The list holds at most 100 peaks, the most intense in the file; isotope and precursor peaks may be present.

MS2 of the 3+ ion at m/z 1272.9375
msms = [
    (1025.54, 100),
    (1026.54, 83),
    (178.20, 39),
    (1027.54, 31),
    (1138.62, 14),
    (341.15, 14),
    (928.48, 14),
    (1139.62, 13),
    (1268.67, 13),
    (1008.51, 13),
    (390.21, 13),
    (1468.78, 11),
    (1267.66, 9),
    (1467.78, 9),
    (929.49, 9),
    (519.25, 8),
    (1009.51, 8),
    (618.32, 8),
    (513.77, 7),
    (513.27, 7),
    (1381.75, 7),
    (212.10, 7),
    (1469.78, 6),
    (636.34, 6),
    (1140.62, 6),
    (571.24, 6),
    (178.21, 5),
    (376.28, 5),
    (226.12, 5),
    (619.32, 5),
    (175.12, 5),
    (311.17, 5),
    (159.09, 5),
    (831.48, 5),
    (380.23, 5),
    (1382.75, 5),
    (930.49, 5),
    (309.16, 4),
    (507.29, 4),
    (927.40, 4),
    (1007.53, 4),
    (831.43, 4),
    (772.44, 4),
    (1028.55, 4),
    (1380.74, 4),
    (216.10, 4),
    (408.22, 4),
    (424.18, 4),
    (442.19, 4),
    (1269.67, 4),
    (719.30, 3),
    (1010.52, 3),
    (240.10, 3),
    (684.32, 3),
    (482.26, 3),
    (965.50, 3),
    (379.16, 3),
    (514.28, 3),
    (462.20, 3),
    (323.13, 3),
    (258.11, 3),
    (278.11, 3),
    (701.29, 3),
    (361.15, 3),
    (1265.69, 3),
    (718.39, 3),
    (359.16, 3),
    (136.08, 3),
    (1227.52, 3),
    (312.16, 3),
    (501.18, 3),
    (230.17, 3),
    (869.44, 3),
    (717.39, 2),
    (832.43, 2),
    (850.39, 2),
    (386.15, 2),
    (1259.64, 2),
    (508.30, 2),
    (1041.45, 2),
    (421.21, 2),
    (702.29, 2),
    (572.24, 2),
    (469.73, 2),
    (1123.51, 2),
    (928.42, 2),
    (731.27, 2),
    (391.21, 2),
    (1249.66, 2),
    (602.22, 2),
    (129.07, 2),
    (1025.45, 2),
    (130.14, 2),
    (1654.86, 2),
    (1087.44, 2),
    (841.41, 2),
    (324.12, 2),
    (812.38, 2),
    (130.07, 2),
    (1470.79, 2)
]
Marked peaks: y1 +R = 175.12; y4 +GSA = 390.21; y5 +E = 519.25; y6 +V = 618.32; y7 +V = 717.39; y8 +N = 831.43; y9 +P = 928.48; y10 +P = 1025.54; y10++ = 513.27; y11 +L = 1138.62; y12 +E = 1267.66; y13 +L = 1380.74; y14 +S = 1467.78; b2 +EQ = 258.11; b3 +T = 359.16; b7 = 850.39; b9 +LC(+57.02) = 1123.51; y10-H2O = 1007.53; y10-NH3 = 1008.51; y12-H2O = 1249.66; b2-H2O = 240.10; b3-H2O = 341.15; b6-H2O = 719.30; internal-PN = 212.10; internal-NT = 216.10; internal-PQ = 226.12; internal-YN = 278.11; internal-PPN = 309.16; internal-PNV = 311.17; internal-TYN-H2O = 361.15; internal-TYN = 379.16; internal-C(+57.02)PQ = 386.15; internal-PPNV = 408.22; internal-PQDT = 442.19; internal-C(+57.02)PQD = 501.18; internal-PPNVV = 507.29; internal-PQDTE = 571.24; internal-PPNVVE = 636.34; internal-PQDTEL = 684.32; immonium Y = 136.08; immonium W = 159.09; reporter = 130.14; y4 iso1 = 391.21; internal-PPNVV iso1 = 508.30; y10++ iso1 = 513.77; y10++ iso2 = 514.28; internal-PQDTE iso1 = 572.24; y6 iso1 = 619.32; y8 iso1 = 832.43; y9 iso1 = 929.49; y9 iso2 = 930.49; y10-NH3 iso1 = 1009.51; y10-NH3 iso2 = 1010.52; y10 iso1 = 1026.54; y10 iso2 = 1027.54; y10 iso3 = 1028.55; y11 iso1 = 1139.62; y11 iso2 = 1140.62; y12 iso1 = 1268.67; y12 iso2 = 1269.67; y14 iso1 = 1468.78; y14 iso2 = 1469.78; y14 iso3 = 1470.79
Interpretation: EQTYNTLLC(+57.02)PQDTELQDNWSLELPPNVVEGSAR
Match probability: 99%
Other contenders: none close
Mods: carbamidomethylation on C9
Share of listed intensity explained: 79%
Bond coverage: 16 of 32
Source protein: Pregnancy zone protein (Pzp, Q61838)
Protein positions: 925-957
Precursor neutral mass: 3815.791 Da

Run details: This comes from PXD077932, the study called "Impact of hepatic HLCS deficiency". Sample source (organism): Mus musculus. Sample details: run type: fraction series; material: liver; genotype: Hlcs floxed; time: 24 h fasted; tmt mix: eGFP-injected control and iCre-injected Hlcs liver knockout; fraction: 19. Protease used: trypsin. Fragmentation was carried out by HCD, with Orbitrap Fusion Lumos as the instrument.